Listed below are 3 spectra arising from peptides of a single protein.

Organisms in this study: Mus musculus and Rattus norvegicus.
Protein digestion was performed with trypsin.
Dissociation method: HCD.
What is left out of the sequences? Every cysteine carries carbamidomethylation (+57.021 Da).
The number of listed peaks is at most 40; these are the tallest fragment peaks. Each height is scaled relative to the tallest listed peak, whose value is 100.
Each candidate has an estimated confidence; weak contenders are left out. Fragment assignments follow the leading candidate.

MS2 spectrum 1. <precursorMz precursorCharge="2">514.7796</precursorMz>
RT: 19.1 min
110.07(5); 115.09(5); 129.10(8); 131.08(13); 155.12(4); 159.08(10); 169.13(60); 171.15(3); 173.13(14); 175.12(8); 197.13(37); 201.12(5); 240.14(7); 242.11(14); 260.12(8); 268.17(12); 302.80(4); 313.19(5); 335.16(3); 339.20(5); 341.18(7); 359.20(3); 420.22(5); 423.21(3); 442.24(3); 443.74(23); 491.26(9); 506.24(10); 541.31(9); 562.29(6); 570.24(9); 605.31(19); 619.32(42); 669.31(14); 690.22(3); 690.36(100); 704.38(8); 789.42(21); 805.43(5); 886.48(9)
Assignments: y1 (175.12) | y4 (420.22) | y5 (491.26) | y6 (562.29) | y7 (619.32) | y8 (690.36) | y9 (789.42) | y10 (886.48) | y10++ (443.74) | b3 (240.14) | b4 (339.20) | a2 (115.09) | internal PV-CO (169.13) | internal PV (197.13) | internal APV (268.17)
Rank 1: AAPVAGAASASR
ID confidence: near certain
Runners-up: none close
Probable co-eluting peptide: SATVVM(ox)M(ox)TR [z=2] - b2 (159.08) | b3 (260.12) | y3 (423.21) | y4 (570.24) | y5 (669.31)

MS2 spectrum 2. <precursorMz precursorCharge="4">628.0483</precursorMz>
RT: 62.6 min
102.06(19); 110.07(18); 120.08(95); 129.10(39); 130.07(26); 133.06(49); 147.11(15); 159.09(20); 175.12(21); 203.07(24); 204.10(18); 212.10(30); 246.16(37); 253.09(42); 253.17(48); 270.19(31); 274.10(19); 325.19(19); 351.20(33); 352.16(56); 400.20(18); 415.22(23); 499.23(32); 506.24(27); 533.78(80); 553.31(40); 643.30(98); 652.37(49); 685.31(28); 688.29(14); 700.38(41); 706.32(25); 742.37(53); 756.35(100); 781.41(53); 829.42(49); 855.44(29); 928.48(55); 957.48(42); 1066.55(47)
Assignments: y1 (175.12) | y2 (246.16) | y4 (506.24) | y5 (643.30) | y6 (742.37) | y9 (1066.55) | y9++ (533.78) | y12++ (706.32) | b2 (253.09) | b3 (352.16) | b4 (499.23) | b5 (685.31) | b6 (756.35) | internal PN (212.10) | internal PNL (325.19) | Imm-E (102.06) | Imm-H (110.07) | Imm-F (120.08) | Imm-W (159.09)
Rank 1: DHVFWAVSGVDDDPNLVHMEAR
ID confidence: near certain
Runners-up: none close
Probable co-eluting peptide: IRPGEFEQFESTIGFK [z=3] - y1 (147.11) | b2 (270.19) | y3 (351.20) | b5 (553.31) | y6 (652.37) | b6 (700.38) | y7 (781.41) | b7 (829.42) | y8 (928.48) | b8 (957.48)

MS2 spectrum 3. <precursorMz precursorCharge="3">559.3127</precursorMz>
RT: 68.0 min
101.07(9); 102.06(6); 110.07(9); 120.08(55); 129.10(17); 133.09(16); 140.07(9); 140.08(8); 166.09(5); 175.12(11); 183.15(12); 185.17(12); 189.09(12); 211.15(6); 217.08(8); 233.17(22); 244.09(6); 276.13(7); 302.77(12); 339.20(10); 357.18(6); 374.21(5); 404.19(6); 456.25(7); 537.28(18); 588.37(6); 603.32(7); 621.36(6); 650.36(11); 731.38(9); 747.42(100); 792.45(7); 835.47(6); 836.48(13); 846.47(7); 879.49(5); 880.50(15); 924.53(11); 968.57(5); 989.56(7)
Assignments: y1 (175.12) | y4 (537.28) | y5 (650.36) | y6 (747.42) | y6++ (374.21) | b4 (456.25) | b5 (603.32) | b6 (731.38) | a2 (185.17) | internal PL-CO (183.15) | internal PL (211.15) | internal DQ (244.09) | internal QF (276.13) | internal PLQ (339.20) | internal LDQ (357.18) | internal QFQ (404.19) | Imm-Q (101.07) | Imm-F (120.08)
Rank 1: VLDQFQVVPLQFSR
ID confidence: near certain
Runners-up: none close

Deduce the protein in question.
Sortilin-related VPS10 domain containing receptor 2 (Sorcs2, D3ZW09, Rattus norvegicus).

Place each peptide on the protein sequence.
AAPVAGAASASR (118-129), DHVFWAVSGVDDDPNLVHMEAR (292-313), VLDQFQVVPLQFSR (960-973).

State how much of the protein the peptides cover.
4% of the sequence (48 out of 1164 residues).